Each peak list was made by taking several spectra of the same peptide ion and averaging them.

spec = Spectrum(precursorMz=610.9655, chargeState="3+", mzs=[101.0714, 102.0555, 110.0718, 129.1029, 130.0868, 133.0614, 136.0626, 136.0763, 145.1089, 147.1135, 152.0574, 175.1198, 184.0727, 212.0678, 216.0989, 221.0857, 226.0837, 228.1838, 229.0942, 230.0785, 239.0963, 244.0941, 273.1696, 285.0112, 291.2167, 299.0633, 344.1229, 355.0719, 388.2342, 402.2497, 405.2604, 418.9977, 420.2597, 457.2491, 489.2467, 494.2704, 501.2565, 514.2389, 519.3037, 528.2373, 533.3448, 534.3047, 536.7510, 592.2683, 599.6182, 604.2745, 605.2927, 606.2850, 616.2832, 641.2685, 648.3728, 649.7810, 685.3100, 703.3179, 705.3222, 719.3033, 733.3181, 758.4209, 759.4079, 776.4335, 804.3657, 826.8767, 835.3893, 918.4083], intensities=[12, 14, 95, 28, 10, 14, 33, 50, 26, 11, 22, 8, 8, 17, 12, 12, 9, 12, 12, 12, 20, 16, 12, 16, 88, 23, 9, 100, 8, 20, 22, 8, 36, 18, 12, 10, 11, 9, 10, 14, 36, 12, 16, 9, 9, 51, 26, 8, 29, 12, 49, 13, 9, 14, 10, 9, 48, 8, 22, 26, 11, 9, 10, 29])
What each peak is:
  101.0714 imm. Q
  102.0555 imm. E
  110.0718 imm. H
  145.1089 cleaved tag
  216.0989 int. TN
  229.0942 int. NN
  230.0785 int. ND
  244.0941 int. QD
  273.1696 b1
  291.2167 y1
  344.1229 int. NND
  402.2497 y2-H2O
  420.2597 y2
  457.2491 y6(2+)
  501.2565 b3
  528.2373 b8(2+)
  533.3448 y3
  592.2683 b9(2+)
  605.2927 prec-NH3(3+)
  616.2832 b4
  641.2685 b10-NH3(2+)
  648.3728 y4
  649.7810 b10(2+)
  685.3100 b5-H2O
  703.3179 b5
  758.4209 y5-H2O
  759.4079 y5-NH3
  776.4335 y5
  804.3657 b6
  918.4083 b7
Suggested sequence: [iTRAQ4plex]-QNNDSTNHQDIEK[iTRAQ4plex] (near certain)
Theoretical neutral mass: 1829.8748 Da
Share of listed intensity explained: 52%
Bonds covered: 11 of 12
Order not shown by the fragments: none

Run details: The sample is from Plasmodium falciparum. Acquired with HCD fragmentation.